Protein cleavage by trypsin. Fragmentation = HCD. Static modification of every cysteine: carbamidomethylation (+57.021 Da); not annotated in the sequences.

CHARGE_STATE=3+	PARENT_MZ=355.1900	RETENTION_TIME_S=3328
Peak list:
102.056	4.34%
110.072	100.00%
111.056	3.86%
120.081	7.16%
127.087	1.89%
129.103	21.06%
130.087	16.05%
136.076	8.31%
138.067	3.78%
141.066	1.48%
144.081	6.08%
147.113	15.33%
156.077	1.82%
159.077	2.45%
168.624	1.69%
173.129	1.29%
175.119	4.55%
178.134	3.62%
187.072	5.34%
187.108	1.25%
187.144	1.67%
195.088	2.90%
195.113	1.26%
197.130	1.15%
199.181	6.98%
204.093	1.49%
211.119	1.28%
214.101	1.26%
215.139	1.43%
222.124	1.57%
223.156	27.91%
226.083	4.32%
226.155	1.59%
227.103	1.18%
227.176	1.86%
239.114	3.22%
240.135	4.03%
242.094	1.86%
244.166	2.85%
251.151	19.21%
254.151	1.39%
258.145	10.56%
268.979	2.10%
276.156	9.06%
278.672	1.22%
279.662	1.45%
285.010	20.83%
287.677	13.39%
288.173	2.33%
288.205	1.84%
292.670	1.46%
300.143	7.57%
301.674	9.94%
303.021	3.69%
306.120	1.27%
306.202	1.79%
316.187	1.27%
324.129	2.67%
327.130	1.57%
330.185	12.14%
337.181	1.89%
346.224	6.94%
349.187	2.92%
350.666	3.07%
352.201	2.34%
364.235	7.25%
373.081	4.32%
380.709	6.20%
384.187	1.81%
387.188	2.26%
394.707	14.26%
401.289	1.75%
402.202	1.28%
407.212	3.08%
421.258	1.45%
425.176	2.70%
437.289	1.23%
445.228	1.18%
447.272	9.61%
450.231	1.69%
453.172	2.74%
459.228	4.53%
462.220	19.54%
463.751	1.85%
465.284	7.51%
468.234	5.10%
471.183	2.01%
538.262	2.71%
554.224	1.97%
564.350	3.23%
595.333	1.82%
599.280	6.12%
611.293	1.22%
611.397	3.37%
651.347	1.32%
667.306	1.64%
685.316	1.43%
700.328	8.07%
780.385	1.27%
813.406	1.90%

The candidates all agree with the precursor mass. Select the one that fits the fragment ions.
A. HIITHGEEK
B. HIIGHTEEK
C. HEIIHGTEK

A - HIITHGEEK.

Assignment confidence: 0.99
Explained peaks:
mz,ion
147.11,y1
276.16,y2
462.22,y4
599.28,y5
300.14,y5++
700.33,y6
350.67,y6++
813.41,y7
407.21,y7++
463.75,y8++
251.15,b2
364.24,b3
465.28,b4
301.67,b5++
330.19,b6++
394.71,b7++
459.23,b8++
129.10,y1-H2O
130.09,y1-NH3
258.15,y2-H2O
387.19,y3-H2O
346.22,b3-H2O
447.27,b4-H2O
292.67,b5-H2O++
223.16,a2
437.29,a4
349.19,p-H2O+++
159.08,int. GE-CO
187.07,int. GE
187.14,int. IT-CO
195.09,int. HG
197.13,int. IT-H2O
199.18,int. II-CO
211.12,int. TH-CO
215.14,int. IT
227.18,int. II
239.11,int. TH
306.12,int. HGE-H2O
324.13,int. HGE
352.20,int. ITH
425.18,int. THGE
453.17,int. HGEE
102.06,imm E
110.07,imm H